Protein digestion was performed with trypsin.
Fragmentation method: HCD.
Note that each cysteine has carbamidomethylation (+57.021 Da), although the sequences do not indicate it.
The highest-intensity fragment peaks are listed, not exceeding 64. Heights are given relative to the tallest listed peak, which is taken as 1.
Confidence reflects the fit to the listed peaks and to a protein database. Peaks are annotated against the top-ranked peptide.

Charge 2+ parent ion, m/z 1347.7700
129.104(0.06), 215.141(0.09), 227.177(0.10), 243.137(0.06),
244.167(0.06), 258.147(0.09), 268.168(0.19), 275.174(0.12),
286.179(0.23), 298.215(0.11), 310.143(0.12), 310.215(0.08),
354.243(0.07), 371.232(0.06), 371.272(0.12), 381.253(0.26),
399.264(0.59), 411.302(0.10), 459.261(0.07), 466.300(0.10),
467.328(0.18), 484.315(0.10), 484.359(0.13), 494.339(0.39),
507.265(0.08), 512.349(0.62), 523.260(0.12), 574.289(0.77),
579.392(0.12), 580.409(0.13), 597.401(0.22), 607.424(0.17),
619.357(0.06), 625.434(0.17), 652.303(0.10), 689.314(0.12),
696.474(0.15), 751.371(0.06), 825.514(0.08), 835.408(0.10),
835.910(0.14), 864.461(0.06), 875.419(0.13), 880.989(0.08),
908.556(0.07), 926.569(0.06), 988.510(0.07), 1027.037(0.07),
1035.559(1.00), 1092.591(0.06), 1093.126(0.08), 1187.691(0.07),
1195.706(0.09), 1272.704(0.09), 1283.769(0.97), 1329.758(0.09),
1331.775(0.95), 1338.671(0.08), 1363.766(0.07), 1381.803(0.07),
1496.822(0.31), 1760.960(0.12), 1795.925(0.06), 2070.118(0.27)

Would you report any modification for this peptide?
None.

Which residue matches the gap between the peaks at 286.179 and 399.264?
Here the gap is 113.085, a match for leucine or isoleucine (L/I) with its residue mass of 113.084.

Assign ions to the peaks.
275.174 is y2 +QK, 574.289 is y5 +PSD, 689.314 is y6 +D, 875.419 is y8 +SV, 988.510 is y9 +I, 1338.671 is y12 +NHV, 1760.960 is y16, 880.989 is y16^2+, 2070.118 is y19 +PPD, 1035.559 is y19^2+, 215.141 is b2 +LT, 286.179 is b3 +A, 399.264 is b4 +L, 512.349 is b5 +L, 625.434 is b6 +L, 129.104 is y1-18, 258.147 is y2-17, 1027.037 is y19-17^2+, 268.168 is b3-18, 381.253 is b4-18, 494.339 is b5-18, 607.424 is b6-18, 371.272 is a4, 227.177 is internal LL, 298.215 is internal ALL, 310.143 is internal PPD, 310.215 is internal PIV, 411.302 is internal ALLL

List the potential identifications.
LTALLLPPDPIVINHVISVDPSDQK (very high)

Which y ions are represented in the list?
y2, y5, y6, y8, y9, y12, y16 and y19.

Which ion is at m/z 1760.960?
m/z 1760.960, ion y16, the last 16 residues (PIVINHVISVDPSDQK), charge 1+.